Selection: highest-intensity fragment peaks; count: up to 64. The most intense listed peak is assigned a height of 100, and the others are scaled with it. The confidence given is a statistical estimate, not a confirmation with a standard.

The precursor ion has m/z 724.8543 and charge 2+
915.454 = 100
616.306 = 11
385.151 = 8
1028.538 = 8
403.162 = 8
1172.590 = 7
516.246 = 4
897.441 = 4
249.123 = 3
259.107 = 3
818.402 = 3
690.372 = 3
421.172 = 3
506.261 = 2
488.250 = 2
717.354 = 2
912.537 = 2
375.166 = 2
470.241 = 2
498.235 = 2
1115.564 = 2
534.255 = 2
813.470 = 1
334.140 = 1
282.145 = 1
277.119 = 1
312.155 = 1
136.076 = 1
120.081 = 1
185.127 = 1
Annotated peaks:
616.306  y_5
717.354  y_6 +T
818.402  y_7 +T
915.454  y_8 +P
1028.538  y_9 +L
1115.564  y_10 +S
1172.590  y_11 +G
277.119  b_2 +EF
334.140  b_3 +G
421.172  b_4 +S
534.255  b_5 +L
897.441  y_8-H2O
506.261  y_9-NH3(2+)
259.107  b_2-H2O
403.162  b_4-H2O
516.246  b_5-H2O
249.123  a_2
120.081  imm. F
Best match: EFGSLPTTPSEQR
Match confidence: confident
Modifications: none
Molecular formula: C62H97N17O23
Theoretical neutral mass: 1447.6943 Da
Mass error: -0.2 ppm
Explained intensity: 86%
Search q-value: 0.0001
Protein match: Syntaxin-7 (STX7, O15400)

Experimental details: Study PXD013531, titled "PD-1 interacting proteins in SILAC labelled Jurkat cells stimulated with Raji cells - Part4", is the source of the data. Organism of origin: Homo sapiens. The sample: strain: Jurkat T cells with heavy-labelled Raji B cells; material: PD-1-OST affinity-purified complexes from cell lysate; extract: Strep-Tactin affinity purification. Digestion was done with trypsin. Source instrument: Orbitrap Fusion Lumos. Charge deconvolution was applied to those fragments whose charge was readable.